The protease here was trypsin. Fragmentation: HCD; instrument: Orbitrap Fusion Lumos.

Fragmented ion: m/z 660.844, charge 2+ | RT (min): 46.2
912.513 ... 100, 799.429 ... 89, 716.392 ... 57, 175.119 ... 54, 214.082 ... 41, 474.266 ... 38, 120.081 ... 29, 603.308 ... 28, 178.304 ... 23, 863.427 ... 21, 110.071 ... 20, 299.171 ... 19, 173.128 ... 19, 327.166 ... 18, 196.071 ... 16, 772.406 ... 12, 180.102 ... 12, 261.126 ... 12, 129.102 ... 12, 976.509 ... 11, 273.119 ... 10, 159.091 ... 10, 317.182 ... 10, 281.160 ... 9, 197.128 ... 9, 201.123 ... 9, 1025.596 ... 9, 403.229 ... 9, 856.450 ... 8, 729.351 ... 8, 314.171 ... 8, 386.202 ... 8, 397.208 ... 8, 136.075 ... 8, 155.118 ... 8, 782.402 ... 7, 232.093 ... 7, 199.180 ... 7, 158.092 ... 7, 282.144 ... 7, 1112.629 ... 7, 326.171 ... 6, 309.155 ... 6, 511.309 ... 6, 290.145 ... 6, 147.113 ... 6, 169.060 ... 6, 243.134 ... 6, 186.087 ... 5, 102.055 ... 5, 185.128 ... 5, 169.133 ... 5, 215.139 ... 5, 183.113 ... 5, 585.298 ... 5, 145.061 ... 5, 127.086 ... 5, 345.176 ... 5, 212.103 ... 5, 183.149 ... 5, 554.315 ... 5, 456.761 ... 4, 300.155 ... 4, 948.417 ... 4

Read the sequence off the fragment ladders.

The precursor at m/z 660.844, charge 2+, has a neutral mass of 1319.673 Da.

y series, reading in from the C-terminus, initial value water plus a proton (19.018):
y1 175.119: +156.101 = R
y2 290.145: +115.026 = D
y3 403.229: +113.084 = L/I
y4 474.266: +71.037 = A
y5 603.308: +129.042 = E
y6 716.392: +113.084 = L/I
y7 863.427: +147.035 = M(+15.99)
y8 976.509: +113.082 = L/I
What is left from the last y ion to MH+: 344.17 = an unresolved gap

b ions: N-terminus first, starting mass one proton (1.007):
b2 145.061: +144.054 = a gap consistent with G + S
b3 232.093: +87.032 = S
b4 345.176: +113.083 = L/I

Reading, N- to C-terminus: [144.054]SLLM(+15.99)LEALDR (unresolved stretches are given as masses). Each L may be isoleucine.

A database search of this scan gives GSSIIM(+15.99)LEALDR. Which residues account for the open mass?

GS accounts for the 144.054 gap (calc. 144.053).
The peptide's calculated mass is 1319.676 Da.

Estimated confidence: 99%
Ion assignments: immonium E (102.055), b2 (145.061), y1-NH3 (158.092), y1 (175.119), b3-H2O (214.082), b3 (232.093), y2-NH3 (273.119), y2 (290.145), int(ALD) (300.155), int(LEA) (314.171), a4 (317.182), b4-H2O (327.166), b4 (345.176), y3-NH3 (386.202), y3 (403.229), y4 (474.266), y5-H2O (585.298), y5 (603.308), y6 (716.392), y7-CH4SO (799.429), y7 (863.427), y8-CH4SO (912.513), y8 (976.509), y9-CH4SO (1025.596), y10-CH4SO (1112.629)